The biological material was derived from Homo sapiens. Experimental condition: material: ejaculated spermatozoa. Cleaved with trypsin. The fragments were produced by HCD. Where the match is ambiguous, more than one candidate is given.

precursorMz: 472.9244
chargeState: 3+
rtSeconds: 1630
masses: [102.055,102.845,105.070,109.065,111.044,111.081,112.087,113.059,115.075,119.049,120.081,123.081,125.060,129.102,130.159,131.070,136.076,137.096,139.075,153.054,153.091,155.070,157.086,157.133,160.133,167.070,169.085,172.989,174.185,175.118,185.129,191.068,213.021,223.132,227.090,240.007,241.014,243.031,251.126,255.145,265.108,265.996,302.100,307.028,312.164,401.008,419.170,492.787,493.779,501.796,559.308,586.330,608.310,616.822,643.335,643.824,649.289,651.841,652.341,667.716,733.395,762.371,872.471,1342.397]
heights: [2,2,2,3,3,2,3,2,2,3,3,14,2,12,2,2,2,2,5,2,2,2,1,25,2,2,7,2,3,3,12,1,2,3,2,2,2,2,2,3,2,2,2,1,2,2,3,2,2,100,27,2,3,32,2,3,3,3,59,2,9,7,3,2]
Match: IAN[Deamidated]DIRFLGSGPR
Estimated probability: 0.99
Mods: deamidation on N3
Molecular formula: C62H101N19O19
Calculated mass: 1415.7521 Da
Precursor error: -0.5 ppm
Bonds covered: 7 of 12
Protein match: Fumarate hydratase, mitochondrial (FH, P07954)
Residues whose order the peaks leave open: I5-R6, L8-P12
Peak assignments: y1 at 175.118 | y6 at 586.330 | y7 at 733.395 | y9^2+ at 501.796 | y10^2+ at 559.308 | y11^2+ at 616.822 | y12^2+ at 652.341 | b2 at 185.129 | y2-NH3 at 255.145 | y3-NH3 at 312.164 | y8-NH3 at 872.471 | y9-H2O^2+ at 492.787 | y11-NH3^2+ at 608.310 | y12-H2O^2+ at 643.335 | y12-NH3^2+ at 643.824 | a2 at 157.133 | internal AN[Deamidated]D at 302.100 | Imm-R-NH3 at 112.087 | Imm-F at 120.081